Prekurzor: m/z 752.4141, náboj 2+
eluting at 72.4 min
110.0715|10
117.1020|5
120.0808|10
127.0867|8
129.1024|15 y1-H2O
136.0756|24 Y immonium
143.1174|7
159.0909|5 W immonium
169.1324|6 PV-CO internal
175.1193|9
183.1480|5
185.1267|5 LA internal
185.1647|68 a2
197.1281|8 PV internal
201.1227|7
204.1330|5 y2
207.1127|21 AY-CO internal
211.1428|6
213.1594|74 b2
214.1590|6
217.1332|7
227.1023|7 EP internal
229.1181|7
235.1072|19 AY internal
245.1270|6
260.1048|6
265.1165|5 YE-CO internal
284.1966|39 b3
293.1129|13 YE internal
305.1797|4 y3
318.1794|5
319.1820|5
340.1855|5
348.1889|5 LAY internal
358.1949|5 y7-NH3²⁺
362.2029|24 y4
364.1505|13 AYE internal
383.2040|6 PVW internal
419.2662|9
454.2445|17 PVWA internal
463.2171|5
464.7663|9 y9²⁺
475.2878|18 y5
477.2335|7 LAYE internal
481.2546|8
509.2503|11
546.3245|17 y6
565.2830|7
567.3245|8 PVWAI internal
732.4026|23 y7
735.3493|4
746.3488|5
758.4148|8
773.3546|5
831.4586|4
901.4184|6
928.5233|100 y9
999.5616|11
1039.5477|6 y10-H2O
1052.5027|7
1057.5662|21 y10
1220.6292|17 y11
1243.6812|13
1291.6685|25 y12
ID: VLAYEPVWAIGTGK
Assignment confidence: 99%
Not ruled out: none
Mods: none
Elemental formula: C72H110N16O19
Calculated monoisotopic mass: 1502.8133 Da
Matched intensity: 75%
Bonds covered: 10 of 13
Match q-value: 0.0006
From protein: Triosephosphate isomerase (TPI1, P60174)
Protein's organism: Homo sapiens
Neutral mass: 1502.814 Da
Cleavage: one end was not made by the enzyme

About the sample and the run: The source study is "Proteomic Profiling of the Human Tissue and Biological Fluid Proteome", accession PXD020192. The sample was sourced from Homo sapiens. The sample: material: medulla oblongata; clinical group: normal. Protease: trypsin. Measured on Q Exactive HF (HCD).